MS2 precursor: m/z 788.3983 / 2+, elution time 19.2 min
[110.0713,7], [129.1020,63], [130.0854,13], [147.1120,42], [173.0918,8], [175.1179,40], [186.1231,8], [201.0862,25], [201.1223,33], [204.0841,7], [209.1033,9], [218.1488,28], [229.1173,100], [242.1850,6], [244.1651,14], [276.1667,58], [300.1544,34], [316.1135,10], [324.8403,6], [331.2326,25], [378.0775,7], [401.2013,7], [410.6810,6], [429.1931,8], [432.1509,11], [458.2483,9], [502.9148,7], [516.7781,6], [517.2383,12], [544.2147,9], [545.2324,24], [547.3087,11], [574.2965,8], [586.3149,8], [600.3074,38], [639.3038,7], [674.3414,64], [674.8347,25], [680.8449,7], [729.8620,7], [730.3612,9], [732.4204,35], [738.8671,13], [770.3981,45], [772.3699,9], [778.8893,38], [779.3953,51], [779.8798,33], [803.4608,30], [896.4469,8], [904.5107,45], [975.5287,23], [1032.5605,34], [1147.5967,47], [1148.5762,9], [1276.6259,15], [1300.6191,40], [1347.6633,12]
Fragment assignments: y1 = 147.1120; y2 = 218.1488; y3 = 331.2326; y5 = 547.3087; y7 = 732.4204; y8 = 803.4608; y9 = 904.5107; y10 = 975.5287; y11 = 1032.5605; y11^2 = 516.7781; y12 = 1147.5967; y12^2 = 574.2965; y13 = 1276.6259; y14 = 1347.6633; y14^2 = 674.3414; y15^2 = 738.8671; b2 = 229.1173; b3 = 300.1544; b4 = 429.1931; b5 = 544.2147; y1-H2O = 129.1020; y1-NH3 = 130.0854; y15-H2O^2 = 729.8620; y15-NH3^2 = 730.3612; a2 = 201.1223; a4 = 401.2013; precursor-H2O^2 = 779.3953; precursor-NH3^2 = 779.8798; internal-AT = 173.0918; internal-GK = 186.1231; internal-EA = 201.0862; internal-AEN[Deamidated] = 316.1135
Best hit: VEAEN[Deamidated]GATAGKTDLAK - very high
Calculated monoisotopic mass: 1574.7788 Da
Precursor error: +2.1 ppm
Matched intensity: 65%
Bonds covered: 13 of 15
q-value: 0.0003
Observed mass: 1574.782 Da
Order not fixed by the main ion series: G10-K11, T12-D13

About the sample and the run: Proteolysis was carried out with trypsin.